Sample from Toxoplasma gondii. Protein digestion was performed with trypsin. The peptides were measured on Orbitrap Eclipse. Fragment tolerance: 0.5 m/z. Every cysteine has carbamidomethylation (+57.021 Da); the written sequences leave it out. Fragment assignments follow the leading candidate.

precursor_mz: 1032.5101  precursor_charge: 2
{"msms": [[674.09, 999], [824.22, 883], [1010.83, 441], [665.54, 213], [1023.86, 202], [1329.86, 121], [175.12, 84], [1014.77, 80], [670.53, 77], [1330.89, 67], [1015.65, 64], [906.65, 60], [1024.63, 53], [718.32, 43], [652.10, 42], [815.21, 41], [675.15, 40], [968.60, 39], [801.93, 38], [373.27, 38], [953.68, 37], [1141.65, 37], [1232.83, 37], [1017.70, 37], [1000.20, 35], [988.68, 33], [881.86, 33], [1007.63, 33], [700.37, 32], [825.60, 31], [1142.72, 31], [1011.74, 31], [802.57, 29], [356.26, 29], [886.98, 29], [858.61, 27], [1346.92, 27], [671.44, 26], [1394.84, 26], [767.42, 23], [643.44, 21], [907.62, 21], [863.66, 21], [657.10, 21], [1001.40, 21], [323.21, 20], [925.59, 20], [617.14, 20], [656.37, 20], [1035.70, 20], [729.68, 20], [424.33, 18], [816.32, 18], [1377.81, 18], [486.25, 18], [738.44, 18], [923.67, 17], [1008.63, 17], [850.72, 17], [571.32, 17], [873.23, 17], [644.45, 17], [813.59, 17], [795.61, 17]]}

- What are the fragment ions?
  - y1 +R, 175.12
- y3 +PT, 373.27
- y6 +PSL, 670.53
- y8 +PR, 923.67
- y9 +T, 1024.63
- y12 +PPQ, 1346.92
- y12++, 674.09
- y16++, 824.22
- y19++ +GSD, 953.68
- b9, 718.32
- b13, 1141.65
- y3-NH3, 356.26
- y8-NH3, 906.65
- y9-NH3, 1007.63
- y12-NH3, 1329.86
- b9-H2O, 700.37
- parent-H2O++, 1023.86
- y6 13C, 671.44
- y8-NH3 13C, 907.62
- y9-NH3 13C, 1008.63
- b13 13C, 1142.72
- y12-NH3 13C, 1330.89

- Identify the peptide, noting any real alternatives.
  TGGSDGGGEPPQTPRPSLPTR
Match confidence: firm

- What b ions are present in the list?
  b9 and b13.

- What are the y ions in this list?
  y1, y3, y6, y8, y9, y12, y16 and y19.